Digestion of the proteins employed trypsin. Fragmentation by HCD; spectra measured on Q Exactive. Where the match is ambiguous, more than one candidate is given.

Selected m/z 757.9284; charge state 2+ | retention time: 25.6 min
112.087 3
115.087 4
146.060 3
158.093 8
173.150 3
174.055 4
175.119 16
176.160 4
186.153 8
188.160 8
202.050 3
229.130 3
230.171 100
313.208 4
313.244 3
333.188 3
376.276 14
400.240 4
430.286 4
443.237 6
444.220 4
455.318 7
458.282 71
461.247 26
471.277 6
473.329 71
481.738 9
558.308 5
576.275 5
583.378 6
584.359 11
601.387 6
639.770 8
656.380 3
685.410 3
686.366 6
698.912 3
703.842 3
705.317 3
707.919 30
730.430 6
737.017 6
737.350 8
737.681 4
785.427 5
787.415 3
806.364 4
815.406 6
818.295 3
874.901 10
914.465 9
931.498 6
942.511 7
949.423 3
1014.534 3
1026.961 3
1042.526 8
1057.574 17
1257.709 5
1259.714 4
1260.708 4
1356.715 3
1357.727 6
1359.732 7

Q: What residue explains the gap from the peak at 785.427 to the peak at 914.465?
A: The spacing comes out at 129.038. That corresponds to glutamate (E), residue mass 129.043.

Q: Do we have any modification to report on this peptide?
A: Yep: a TMT 6/10/11-plex tag on the N-terminus, succinylation on K1 and a TMT 6/10/11-plex tag on K8.

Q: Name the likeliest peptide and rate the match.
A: (+229.16)-K(+100.02)PTEEQPK(+229.16) - 90%

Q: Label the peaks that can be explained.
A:
* 376.276 = y1
* 473.329 = y2
* 601.387 = y3
* 730.430 = y4
* 1057.574 = y7
* 458.282 = b1
* 656.380 = b3
* 785.427 = b4
* 914.465 = b5
* 1042.526 = b6
* 455.318 = y2-H2O
* 583.378 = y3-H2O
* 584.359 = y3-NH3
* 942.511 = y6-H2O
* 430.286 = a1
* 1014.534 = a6
* 230.171 = intact tag

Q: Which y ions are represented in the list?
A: y1, y2, y3, y4 and y7.

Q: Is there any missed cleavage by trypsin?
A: No, none.

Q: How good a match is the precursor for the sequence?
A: The m/z should be 757.9270 in theory, so the error is +1.9 ppm.